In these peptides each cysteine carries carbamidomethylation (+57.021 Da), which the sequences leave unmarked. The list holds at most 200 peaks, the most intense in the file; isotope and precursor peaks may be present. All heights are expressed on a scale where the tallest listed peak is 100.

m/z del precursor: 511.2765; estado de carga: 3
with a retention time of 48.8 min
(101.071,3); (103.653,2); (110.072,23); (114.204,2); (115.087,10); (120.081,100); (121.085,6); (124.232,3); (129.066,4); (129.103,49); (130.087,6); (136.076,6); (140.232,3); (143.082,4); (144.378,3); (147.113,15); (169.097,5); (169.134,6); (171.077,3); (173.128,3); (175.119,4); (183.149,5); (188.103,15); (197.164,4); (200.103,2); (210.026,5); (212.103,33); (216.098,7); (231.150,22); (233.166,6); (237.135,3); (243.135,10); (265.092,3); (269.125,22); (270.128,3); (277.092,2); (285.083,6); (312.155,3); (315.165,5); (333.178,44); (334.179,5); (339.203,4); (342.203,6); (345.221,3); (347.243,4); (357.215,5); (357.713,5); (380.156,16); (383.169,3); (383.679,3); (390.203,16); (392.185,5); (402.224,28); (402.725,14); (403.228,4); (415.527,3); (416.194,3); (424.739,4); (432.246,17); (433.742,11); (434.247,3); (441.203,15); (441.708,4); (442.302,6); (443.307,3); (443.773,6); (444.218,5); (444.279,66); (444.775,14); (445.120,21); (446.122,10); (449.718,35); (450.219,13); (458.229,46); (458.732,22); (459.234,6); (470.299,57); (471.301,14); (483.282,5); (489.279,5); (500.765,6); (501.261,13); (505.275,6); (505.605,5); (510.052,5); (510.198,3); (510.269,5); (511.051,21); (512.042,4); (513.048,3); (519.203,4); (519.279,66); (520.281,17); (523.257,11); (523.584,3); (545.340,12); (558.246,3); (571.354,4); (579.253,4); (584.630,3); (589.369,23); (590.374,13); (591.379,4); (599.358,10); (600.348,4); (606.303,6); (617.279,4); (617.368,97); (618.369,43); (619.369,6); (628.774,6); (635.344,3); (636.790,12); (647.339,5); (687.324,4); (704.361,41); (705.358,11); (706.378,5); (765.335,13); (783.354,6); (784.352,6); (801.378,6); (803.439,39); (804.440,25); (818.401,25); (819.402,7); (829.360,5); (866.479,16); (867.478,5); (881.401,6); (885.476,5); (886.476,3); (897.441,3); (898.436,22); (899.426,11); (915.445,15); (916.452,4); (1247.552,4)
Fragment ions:
F immonium: 120.081
b5: 617.368
y5: 519.279
b4: 470.299
y1-H2O: 129.103
y9++: 458.229
y3: 333.178
b5 isotope: 618.369
y7: 704.361
y9-NH3++: 449.718
int. PN: 212.103
y8: 818.401
a5: 589.369
int. PNG: 269.125
y9-NH3: 898.436
y9++ isotope: 458.732
y4: 432.246
y5 isotope: 520.281
int. ELF: 390.203
int. QS-CO: 188.103
y9: 915.445
y1: 147.113
b4 isotope: 471.301
y9-NH3++ isotope: 450.219
a5 isotope: 590.374
y5-H2O: 501.261
y10-NH3++: 523.257
b5-H2O: 599.358
int. EL: 243.135
y8 isotope: 819.402
int. QS: 216.098
y8-NH3: 801.378
F immonium isotope: 121.085
a4: 442.302
int. VEL: 342.203
y1-NH3: 130.087
parent-H2O+++: 505.275
y9++ 2nd isotope: 459.234
b5 2nd isotope: 619.369
b3: 357.215
y6: 647.339
parent-H2O+++ isotope: 505.605
b8: 885.476
y3 isotope: 334.179
y3-H2O: 315.165
b3-H2O: 339.203
y9 isotope: 916.452
a5 2nd isotope: 591.379
y7-NH3: 687.324
b5-NH3: 600.348
int. PNG isotope: 270.128
int. FPNG: 416.194
b8 isotope: 886.476
a4 isotope: 443.307
y9-H2O: 897.441
Q immonium: 101.071
ID: KVELFPNGQSVGEK (firm)
PTMs: none
Monoisotopic mass: 1530.8042 Da
Explained intensity: 61%
Cleavages seen: 10 of 13
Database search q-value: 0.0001
From protein: Pulmonary surfactant-associated protein D (SFTPD, P35247)
Protein's organism: Homo sapiens
Order not shown by the fragments: K1-E3, G12-E13

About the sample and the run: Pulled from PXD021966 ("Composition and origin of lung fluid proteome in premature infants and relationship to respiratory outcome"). The sample derives from Homo sapiens. Sample conditions: material: tracheal aspirate; clinical group: intubated premature infant with lung injury. enzyme=trypsin. Instrument: Q Exactive, HCD.